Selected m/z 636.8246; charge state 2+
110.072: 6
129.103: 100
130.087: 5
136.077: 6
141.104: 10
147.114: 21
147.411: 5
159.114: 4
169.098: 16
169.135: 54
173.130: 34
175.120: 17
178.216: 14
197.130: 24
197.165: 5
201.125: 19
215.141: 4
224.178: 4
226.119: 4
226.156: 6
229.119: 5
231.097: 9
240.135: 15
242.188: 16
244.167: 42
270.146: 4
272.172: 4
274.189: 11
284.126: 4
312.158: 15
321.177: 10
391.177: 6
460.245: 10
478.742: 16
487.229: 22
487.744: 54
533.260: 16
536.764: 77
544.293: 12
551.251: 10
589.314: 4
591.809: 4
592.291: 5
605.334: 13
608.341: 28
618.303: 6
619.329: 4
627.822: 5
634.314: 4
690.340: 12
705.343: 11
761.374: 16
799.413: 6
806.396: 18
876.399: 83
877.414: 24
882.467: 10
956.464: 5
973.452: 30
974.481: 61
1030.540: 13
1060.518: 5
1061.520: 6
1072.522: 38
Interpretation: SIPVDATESEPK (confidence 99%)
PTMs: none
Chemical formula: C54H89N13O22
Explained intensity: 45%
Backbone bonds with an ion: 7 of 11
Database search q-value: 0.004
Measured neutral mass: 1271.635 Da
Cleavage: one end was not made by the enzyme
Identified fragments:
110.072: 6 "?"
129.103: 100 "y1-H2O"
130.087: 5 "y1-NH3"
136.077: 6 "?"
141.104: 10 "?"
147.114: 21 "y1"
147.411: 5 "?"
159.114: 4 "?"
169.098: 16 "?"
169.135: 54 "?"
173.130: 34 "a2"
175.120: 17 "?"
178.216: 14 "?"
197.130: 24 "?"
197.165: 5 "?"
201.125: 19 "b2"
215.141: 4 "?"
224.178: 4 "?"
226.119: 4 "?"
226.156: 6 "y2-H2O"
229.119: 5 "?"
231.097: 9 "?"
240.135: 15 "?"
242.188: 16 "?"
244.167: 42 "y2"
270.146: 4 "?"
272.172: 4 "?"
274.189: 11 "?"
284.126: 4 "?"
312.158: 15 "int. PVD"
321.177: 10 "?"
391.177: 6 "?"
460.245: 10 "y4"
478.742: 16 "?"
487.229: 22 "?"
487.744: 54 "?"
533.260: 16 "?"
536.764: 77 "y10^2"
544.293: 12 "?"
551.251: 10 "?"
589.314: 4 "?"
591.809: 4 "?"
592.291: 5 "?"
605.334: 13 "?"
608.341: 28 "?"
618.303: 6 "?"
619.329: 4 "?"
627.822: 5 "precursor-H2O^2"
634.314: 4 "?"
690.340: 12 "y6"
705.343: 11 "?"
761.374: 16 "y7"
799.413: 6 "?"
806.396: 18 "?"
876.399: 83 "y8"
877.414: 24 "y8+i"
882.467: 10 "?"
956.464: 5 "?"
973.452: 30 "?"
974.481: 61 "?"
1030.540: 13 "?"
1060.518: 5 "?"
1061.520: 6 "?"
1072.522: 38 "y10"

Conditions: Conditions of this sample: run type: standard; material: synthetic tryptic peptide pool. Run on Orbitrap Fusion ETD, fragmented with HCD. Origin: chemical peptide synthesis.